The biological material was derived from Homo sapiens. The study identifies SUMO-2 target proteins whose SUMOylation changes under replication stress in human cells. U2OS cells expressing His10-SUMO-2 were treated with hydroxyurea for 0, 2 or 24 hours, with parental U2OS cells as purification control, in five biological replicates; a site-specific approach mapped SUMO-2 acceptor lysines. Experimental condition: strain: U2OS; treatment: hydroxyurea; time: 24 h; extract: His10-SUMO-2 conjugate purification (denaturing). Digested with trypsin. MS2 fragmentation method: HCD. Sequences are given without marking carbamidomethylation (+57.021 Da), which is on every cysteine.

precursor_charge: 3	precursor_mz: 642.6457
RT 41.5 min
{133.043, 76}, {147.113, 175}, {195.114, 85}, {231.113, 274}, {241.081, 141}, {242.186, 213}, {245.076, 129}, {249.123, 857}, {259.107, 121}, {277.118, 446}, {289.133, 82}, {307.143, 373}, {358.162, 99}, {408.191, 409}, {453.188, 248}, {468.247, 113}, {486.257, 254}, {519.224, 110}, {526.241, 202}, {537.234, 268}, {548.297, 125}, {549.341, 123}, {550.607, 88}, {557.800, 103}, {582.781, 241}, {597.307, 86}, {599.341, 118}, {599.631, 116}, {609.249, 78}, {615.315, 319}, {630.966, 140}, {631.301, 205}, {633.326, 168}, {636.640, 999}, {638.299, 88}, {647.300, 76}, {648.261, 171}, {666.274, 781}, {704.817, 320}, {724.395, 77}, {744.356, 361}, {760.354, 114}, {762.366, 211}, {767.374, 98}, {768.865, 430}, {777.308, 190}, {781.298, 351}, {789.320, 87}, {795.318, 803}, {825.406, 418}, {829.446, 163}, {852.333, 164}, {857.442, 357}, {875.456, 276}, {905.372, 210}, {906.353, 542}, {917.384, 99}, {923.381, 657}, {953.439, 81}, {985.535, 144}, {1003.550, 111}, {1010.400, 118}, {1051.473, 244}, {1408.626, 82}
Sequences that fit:
  EFLKDEIKQEEETCK (prob. 99%)
Chemical formula: C82H132N20O31S | Calculated mass: 1924.9088 Da | Mass error: +3.4 ppm | Explained intensity: 82% | Bonds covered: 14 of 14 | Protein match: Remodeling and spacing factor 1 (RSF1, Q96T23) | Protein positions: 412-426 | Observed mass: 1924.915 Da
Fragment matches: y1 +K (147.113) | y2 +C (307.143) | y3 +T (408.191) | y4 +E (537.234) | y5 +E (666.274) | y6 +E (795.318) | y7 +Q (923.381) | y8 +K (1051.473) | y8 2+ (526.241) | y9 2+ +I (582.781) | y10 2+ +E (647.300) | y11 +D (1408.626) | y11 2+ (704.817) | y12 2+ +K (768.865) | y13 2+ +L (825.406) | y13 3+ (550.607) | y14 3+ +F (599.631) | b2 +EF (277.118) | b5 +LKD (633.326) | b6 +E (762.366) | b7 +I (875.456) | b8 +K (1003.550) | y2-H2O (289.133) | y4-H2O (519.224) | y5-H2O (648.261) | y6-H2O (777.308) | y7-H2O (905.372) | y7-NH3 (906.353) | y7-H2O 2+ (453.188) | y10-H2O 2+ (638.299) | y12-NH3 2+ (760.354) | b2-H2O (259.107) | b5-H2O (615.315) | b6-H2O (744.356) | b7-H2O (857.442) | b8-H2O (985.535) | a2 (249.123) | p-H2O 3+ (636.640) | internal LK (242.186) | internal DE (245.076) | internal DEI (358.162) | internal LKDE (486.257) | imm. C(cam) (133.043)